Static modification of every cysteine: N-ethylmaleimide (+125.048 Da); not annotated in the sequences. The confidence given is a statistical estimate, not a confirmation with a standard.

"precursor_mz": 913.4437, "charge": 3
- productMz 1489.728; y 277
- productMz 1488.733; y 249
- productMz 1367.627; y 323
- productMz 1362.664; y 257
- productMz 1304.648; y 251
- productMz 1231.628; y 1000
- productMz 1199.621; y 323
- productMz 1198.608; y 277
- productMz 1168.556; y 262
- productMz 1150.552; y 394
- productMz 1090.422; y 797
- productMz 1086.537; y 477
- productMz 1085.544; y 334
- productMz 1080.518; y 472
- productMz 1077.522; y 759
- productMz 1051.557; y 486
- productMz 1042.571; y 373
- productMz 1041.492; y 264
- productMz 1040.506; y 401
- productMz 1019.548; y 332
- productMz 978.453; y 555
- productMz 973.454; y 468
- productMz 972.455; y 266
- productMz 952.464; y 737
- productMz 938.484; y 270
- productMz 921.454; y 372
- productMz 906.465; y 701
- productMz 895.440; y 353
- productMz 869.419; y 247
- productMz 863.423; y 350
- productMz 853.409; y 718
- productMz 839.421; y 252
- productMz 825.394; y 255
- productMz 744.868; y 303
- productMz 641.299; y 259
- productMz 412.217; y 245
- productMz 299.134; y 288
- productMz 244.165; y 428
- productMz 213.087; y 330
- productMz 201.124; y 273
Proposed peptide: TSDQDLVVDAGQPLTM(ox)VVPYDAYPK
Assignment confidence: tentative, 60%
Precursor neutral mass: 2737.309 Da
Peak labels: 244.165 y2, 853.409 y7, 952.464 y8, 1051.557 y9, 973.454 b9, 839.421 y15-17^2
Likely co-fragmented peptide: MGFPSNIVDSAAENMIK [z=2] - 863.423 y8, 978.453 y9, 1077.522 y10, 1304.648 y12, 1488.733 y14

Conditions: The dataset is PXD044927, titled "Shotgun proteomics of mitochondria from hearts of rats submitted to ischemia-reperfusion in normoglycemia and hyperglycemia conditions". Sample: Rattus norvegicus. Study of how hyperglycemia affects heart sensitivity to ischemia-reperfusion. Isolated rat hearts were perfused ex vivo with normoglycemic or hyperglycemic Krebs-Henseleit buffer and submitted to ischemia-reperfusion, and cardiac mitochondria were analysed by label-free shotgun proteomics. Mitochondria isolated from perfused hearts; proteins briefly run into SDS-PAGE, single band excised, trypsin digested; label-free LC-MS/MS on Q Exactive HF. Conditions of this sample: material: cardiac mitochondria; treatment: ex vivo ischemia-reperfusion; medium: hyperglycemic Krebs-Henseleit buffer. The protease used was trypsin. The data come from Q Exactive HF.